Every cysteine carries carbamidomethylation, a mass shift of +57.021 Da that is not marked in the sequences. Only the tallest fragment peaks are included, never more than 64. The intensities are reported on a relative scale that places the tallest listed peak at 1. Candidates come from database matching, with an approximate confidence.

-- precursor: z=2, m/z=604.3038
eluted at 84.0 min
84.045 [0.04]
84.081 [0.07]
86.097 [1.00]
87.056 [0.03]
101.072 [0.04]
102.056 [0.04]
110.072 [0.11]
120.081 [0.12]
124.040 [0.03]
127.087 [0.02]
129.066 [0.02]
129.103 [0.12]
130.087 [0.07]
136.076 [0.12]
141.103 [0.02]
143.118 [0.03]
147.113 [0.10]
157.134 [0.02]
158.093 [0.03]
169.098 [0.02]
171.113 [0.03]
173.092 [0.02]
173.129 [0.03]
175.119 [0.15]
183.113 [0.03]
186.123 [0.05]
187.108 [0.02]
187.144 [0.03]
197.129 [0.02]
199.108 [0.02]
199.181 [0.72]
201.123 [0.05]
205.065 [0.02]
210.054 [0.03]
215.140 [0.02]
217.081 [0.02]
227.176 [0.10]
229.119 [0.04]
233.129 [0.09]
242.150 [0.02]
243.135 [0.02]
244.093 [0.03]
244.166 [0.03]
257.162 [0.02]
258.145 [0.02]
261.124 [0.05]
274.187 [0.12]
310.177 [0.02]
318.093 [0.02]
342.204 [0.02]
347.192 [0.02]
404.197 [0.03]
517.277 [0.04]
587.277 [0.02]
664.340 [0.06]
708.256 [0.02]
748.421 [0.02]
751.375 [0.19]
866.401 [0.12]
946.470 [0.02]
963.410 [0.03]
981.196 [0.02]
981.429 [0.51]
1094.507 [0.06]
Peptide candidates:
- LIDDSFNEVR (very high)
Mods: none | Theoretical neutral mass: 1206.5881 Da | Precursor error: +4.1 ppm | Share of listed intensity explained: 70% | Backbone bonds with an ion: 8 of 9 | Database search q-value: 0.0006 | From protein: PDZ domain-containing protein (CELE_ZK1321.4, G5EDL9) | Organism: Caenorhabditis elegans
Labelled peaks: immonium E-H2O at 84.045, immonium L/I at 86.097, immonium N at 87.056, immonium E at 102.056, immonium F at 120.081, y1-NH3+ at 158.093, y1+ at 175.119, a2+ at 199.181, internal ID-CO at 201.123, b2+ at 227.176, internal ID at 229.119, internal NE at 244.093, y2-NH3+ at 257.162, y2+ at 274.187, internal DDS at 318.093, b3+ at 342.204, y4+ at 517.277, y5+ at 664.340, y6+ at 751.375, y7+ at 866.401, y8-H2O+ at 963.410, y8+ at 981.429, y9+ at 1094.507

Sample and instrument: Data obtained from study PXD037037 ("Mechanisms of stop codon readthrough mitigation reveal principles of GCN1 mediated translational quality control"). Species listed for the study: Caenorhabditis elegans and Homo sapiens. Digestion of the proteins employed trypsin. Measured on Q Exactive HF (HCD).